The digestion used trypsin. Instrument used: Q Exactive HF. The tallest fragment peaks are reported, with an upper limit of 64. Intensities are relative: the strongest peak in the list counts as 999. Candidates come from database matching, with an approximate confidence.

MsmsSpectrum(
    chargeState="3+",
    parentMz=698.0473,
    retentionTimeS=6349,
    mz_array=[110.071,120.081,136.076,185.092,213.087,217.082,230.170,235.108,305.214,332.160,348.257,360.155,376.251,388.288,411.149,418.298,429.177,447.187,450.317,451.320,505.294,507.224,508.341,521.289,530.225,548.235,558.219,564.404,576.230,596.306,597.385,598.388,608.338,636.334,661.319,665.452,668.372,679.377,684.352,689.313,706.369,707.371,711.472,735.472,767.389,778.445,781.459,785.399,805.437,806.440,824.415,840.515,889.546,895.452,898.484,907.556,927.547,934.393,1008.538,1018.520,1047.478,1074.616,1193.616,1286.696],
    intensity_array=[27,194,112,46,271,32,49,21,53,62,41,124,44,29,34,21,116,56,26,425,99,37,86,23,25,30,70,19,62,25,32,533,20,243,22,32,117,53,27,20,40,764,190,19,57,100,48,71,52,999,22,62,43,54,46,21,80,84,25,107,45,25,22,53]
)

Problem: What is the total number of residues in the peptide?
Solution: The peptide is 13 residues long.

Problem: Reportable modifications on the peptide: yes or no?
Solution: Reportable modification: yes; a TMTpro tag on the N-terminus and a TMTpro tag on K13.

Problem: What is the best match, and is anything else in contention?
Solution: (+304.21)-AEMAVPDFSELFK(+304.21) 99%

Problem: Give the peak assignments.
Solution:
- y(1), 451.320
- y(2), 598.388
- y(3), 711.472
- y(4), 840.515
- y(5), 927.547
- y(6), 1074.616
- y(8), 1286.696
- b(1), 376.251
- b(2), 505.294
- b(3), 636.334
- b(4), 707.371
- b(5), 806.440
- b(7), 1018.520
- a(1), 348.257
- a(3), 608.338
- a(4), 679.377
- a(5), 778.445
- internal PD-CO, 185.092
- internal PD, 213.087
- internal SE, 217.082
- internal FS, 235.108
- internal PDF, 360.155
- internal PDFS, 447.187
- internal PDFSE, 576.230
- internal PDFSEL, 689.313
- F immonium, 120.081
- cleaved tag, 305.214

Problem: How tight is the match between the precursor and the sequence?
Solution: The calculated m/z equals 698.0475; accordingly, the error equals -0.3 ppm.